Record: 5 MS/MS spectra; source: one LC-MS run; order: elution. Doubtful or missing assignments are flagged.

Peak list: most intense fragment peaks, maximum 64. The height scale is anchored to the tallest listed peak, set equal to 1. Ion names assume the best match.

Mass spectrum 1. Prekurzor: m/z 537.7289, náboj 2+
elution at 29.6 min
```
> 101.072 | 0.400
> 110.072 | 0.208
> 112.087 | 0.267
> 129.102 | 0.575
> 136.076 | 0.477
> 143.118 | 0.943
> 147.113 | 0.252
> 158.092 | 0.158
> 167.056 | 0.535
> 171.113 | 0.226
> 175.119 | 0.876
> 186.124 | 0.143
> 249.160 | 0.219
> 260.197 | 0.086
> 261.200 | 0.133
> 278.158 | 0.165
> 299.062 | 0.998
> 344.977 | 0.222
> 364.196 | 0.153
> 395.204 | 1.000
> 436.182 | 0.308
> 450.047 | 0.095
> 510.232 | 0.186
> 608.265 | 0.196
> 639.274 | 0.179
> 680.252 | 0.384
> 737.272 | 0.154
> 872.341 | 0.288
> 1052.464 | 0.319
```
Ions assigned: 101.072 (imm. Q); 112.087 (imm. R-NH3); 136.076 (imm. Y); 143.118 (a2+); 158.092 (y1-NH3+); 171.113 (b2+); 175.119 (y1+); 395.204 (y3+); 436.182 (b4+); 510.232 (y4+); 639.274 (y5+); 680.252 (b6+); 737.272 (b7+)
Candidates, best first:
1. GLQDEDGYR + a sodium ion in place of a proton (+21.982 Da) (site open) (90%)
Neutral mass: 1073.443 Da

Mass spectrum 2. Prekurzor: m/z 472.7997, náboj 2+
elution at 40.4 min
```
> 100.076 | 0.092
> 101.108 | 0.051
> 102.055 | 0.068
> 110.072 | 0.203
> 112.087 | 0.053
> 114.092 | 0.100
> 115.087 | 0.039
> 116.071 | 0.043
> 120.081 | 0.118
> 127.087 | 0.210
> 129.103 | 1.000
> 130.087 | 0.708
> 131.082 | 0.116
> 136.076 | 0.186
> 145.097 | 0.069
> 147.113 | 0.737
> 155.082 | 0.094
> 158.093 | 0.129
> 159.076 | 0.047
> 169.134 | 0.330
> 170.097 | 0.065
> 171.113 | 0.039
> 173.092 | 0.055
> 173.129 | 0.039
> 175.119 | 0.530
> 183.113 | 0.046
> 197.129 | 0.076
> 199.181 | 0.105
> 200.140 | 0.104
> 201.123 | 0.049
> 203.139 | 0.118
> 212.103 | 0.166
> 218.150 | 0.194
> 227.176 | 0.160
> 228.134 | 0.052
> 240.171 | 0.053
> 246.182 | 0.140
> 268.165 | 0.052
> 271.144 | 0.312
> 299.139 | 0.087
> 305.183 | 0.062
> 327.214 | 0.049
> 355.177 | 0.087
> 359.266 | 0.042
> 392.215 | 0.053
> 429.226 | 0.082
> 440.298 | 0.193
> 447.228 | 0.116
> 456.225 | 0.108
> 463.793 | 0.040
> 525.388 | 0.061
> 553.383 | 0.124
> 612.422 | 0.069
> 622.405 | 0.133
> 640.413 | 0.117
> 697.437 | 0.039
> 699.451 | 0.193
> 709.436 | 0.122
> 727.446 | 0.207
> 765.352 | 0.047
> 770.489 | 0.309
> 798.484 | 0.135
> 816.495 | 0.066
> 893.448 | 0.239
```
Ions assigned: 101.108 (a1+); 129.103 (y1-H2O+); 130.087 (y1-NH3+); 147.113 (y1+); 305.183 (y3+); 463.793 (p-H2O++); 612.422 (a5+); 622.405 (b5-H2O+); 640.413 (b5+); 697.437 (b6+); 770.489 (a7+); 798.484 (b7+); 816.495 (y7+)
Candidates, best first:
1. KIK[Carbamidomethyl]VNGTK (35%)
Neutral mass: 943.585 Da

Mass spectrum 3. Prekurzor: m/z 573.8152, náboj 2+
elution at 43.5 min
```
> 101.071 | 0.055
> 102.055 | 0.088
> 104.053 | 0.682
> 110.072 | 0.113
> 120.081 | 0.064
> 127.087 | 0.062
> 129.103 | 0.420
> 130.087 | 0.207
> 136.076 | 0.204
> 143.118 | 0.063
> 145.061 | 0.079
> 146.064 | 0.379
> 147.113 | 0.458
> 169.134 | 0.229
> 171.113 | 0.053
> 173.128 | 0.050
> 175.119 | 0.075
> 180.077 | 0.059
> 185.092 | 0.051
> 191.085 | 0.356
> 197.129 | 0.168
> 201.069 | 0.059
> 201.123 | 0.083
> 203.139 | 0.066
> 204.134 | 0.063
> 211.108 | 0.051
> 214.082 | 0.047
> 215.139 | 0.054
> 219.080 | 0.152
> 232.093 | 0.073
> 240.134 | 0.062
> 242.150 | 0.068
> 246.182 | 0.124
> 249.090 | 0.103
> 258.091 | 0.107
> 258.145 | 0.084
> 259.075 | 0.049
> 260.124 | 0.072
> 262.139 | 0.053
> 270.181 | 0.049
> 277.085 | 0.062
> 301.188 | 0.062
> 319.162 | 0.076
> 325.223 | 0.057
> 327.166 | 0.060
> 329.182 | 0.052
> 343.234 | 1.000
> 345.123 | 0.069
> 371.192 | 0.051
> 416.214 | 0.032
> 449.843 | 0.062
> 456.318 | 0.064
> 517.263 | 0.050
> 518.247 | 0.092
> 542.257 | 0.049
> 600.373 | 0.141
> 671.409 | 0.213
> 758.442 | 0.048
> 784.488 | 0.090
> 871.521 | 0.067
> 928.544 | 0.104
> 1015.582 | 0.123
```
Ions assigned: 104.053 (imm. M); 129.103 (y1-H2O+); 130.087 (y1-NH3+); 143.118 (internal-GI-CO); 145.061 (internal-SG); 147.113 (y1+); 169.134 (internal-PV-CO); 171.113 (internal-GI); 173.128 (internal-SL-CO); 191.085 (a2+); 197.129 (internal-PV); 201.069 (b2-H2O+); 201.123 (internal-SL); 214.082 (internal-SGS-H2O); 219.080 (b2+); 232.093 (internal-SGS); 240.134 (internal-GSL-H2O); 246.182 (y2+); 258.091 (b3-H2O+); 258.145 (internal-GSL); 325.223 (y3-H2O+); 329.182 (internal-GSLA); 343.234 (y3+); 345.123 (b4-H2O+); 456.318 (y4+); 600.373 (y6+); 671.409 (y7+); 784.488 (y8+); 871.521 (y9+); 928.544 (y10+); 1015.582 (y11+)
Candidates, best first:
1. MSGSLASGIPVK (99%)
Modified residues: none; Precursor mass error: +3.8 ppm; Neutral mass: 1145.616 Da

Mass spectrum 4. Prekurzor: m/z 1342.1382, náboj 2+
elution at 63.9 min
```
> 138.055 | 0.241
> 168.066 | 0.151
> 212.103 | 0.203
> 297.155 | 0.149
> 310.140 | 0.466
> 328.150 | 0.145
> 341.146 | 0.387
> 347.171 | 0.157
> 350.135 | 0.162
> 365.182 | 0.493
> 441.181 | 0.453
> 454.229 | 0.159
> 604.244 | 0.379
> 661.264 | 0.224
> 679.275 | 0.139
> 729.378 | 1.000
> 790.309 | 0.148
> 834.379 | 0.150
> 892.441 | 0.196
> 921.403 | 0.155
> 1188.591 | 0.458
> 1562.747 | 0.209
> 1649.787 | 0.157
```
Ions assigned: 212.103 (internal-PN); 297.155 (internal-PQA); 310.140 (b3-H2O+); 328.150 (b3+); 341.146 (internal-PNE); 350.135 (internal-YGE); 441.181 (b4-H2O+); 454.229 (internal-PNEI); 604.244 (b5-H2O+); 661.264 (b6-H2O+); 679.275 (b6+); 729.378 (y6+); 790.309 (b7-H2O+); 892.441 (y7+); 921.403 (b8+); 1188.591 (y10+); 1562.747 (y13+); 1649.787 (y14+)
Candidates, best first:
1. EPTMYGEILSPNYPQAYPNEIEK (90%)
Modified residues: none; Precursor mass error: +3.5 ppm; Neutral mass: 2682.262 Da

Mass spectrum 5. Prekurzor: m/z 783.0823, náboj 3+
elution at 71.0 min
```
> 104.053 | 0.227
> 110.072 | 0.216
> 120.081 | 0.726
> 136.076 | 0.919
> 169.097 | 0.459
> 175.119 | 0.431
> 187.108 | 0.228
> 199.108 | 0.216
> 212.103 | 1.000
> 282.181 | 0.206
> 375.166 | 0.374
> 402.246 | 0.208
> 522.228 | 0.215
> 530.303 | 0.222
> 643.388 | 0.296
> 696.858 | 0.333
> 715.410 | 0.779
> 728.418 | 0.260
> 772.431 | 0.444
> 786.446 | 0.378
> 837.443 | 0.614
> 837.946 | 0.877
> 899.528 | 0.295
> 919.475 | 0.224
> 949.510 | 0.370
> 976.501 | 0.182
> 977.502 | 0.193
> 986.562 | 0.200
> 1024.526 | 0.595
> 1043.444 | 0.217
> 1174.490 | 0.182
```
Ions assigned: 136.076 (imm. Y); 169.097 (b2-H2O+); 175.119 (y1+); 187.108 (b2+); 199.108 (internal-PT); 212.103 (internal-PN); 282.181 (b3-H2O+); 375.166 (internal-PNY); 402.246 (y3+); 530.303 (y4+); 643.388 (y5+); 696.858 (y12++); 772.431 (y6+); 837.443 (y15++); 837.946 (y15++ M+1); 986.562 (y8+); 1024.526 (y18++)
Candidates, best first:
1. VSLPNYPAIPTDATLELQNLR, carrying a sodium ion in place of a proton (+21.982 Da) at an undetermined site (90%)
Neutral mass: 2346.225 Da

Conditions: Source species: Equus caballus. Conditions of this sample: material: synovial fluid; extract: ProteoMiner depleted. Cleavage enzyme: trypsin. The data come from Q Exactive.